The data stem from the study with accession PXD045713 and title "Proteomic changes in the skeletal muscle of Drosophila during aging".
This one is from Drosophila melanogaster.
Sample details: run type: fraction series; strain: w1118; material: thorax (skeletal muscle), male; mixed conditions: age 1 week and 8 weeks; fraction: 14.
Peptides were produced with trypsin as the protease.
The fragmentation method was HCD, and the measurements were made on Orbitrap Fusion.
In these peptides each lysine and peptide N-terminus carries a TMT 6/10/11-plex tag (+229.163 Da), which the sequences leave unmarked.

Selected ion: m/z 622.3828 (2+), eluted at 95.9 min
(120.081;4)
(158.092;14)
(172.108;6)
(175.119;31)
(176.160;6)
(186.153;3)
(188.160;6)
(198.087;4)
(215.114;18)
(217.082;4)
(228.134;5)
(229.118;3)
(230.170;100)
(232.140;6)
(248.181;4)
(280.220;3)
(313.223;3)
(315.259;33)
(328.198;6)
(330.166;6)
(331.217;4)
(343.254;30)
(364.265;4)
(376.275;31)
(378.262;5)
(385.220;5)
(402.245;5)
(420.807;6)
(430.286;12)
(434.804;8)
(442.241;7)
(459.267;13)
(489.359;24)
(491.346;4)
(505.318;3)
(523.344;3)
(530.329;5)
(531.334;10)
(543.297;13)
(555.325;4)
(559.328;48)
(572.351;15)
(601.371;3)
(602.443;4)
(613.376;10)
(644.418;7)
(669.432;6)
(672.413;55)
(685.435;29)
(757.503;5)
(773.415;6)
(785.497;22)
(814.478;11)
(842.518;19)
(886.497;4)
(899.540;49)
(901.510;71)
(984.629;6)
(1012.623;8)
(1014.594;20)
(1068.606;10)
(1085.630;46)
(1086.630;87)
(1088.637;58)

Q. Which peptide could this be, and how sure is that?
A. ISELLGGLGR (very high)

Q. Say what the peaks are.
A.
m/z 158.092: y1-NH3
m/z 175.119: y1
m/z 215.114: y2-NH3
m/z 217.082: internal SE
m/z 228.134: internal LGG
m/z 230.170: cleaved tag
m/z 232.140: y2
m/z 315.259: a1
m/z 328.198: y3-NH3
m/z 330.166: internal SEL
m/z 343.254: b1
m/z 385.220: y4-NH3
m/z 402.245: y4
m/z 430.286: b2
m/z 442.241: y5-NH3
m/z 459.267: y5
m/z 531.334: a3
m/z 555.325: y6-NH3
m/z 559.328: b3
m/z 572.351: y6
m/z 613.376: p-H2O²⁺
m/z 644.418: a4
m/z 672.413: b4
m/z 685.435: y7
m/z 757.503: a5
m/z 785.497: b5
m/z 814.478: y8
m/z 842.518: b6
m/z 899.540: b7
m/z 901.510: y9
m/z 984.629: a8
m/z 1012.623: b8

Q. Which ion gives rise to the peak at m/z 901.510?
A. The ion y9 accounts for m/z 901.510: the last 9 residues (SELLGGLGR), charge 1+.

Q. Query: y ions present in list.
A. y1, y2, y4, y5, y6, y7, y8 and y9.

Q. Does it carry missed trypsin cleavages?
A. Zero.

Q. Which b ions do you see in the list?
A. b1, b2, b3, b4, b5, b6, b7 and b8.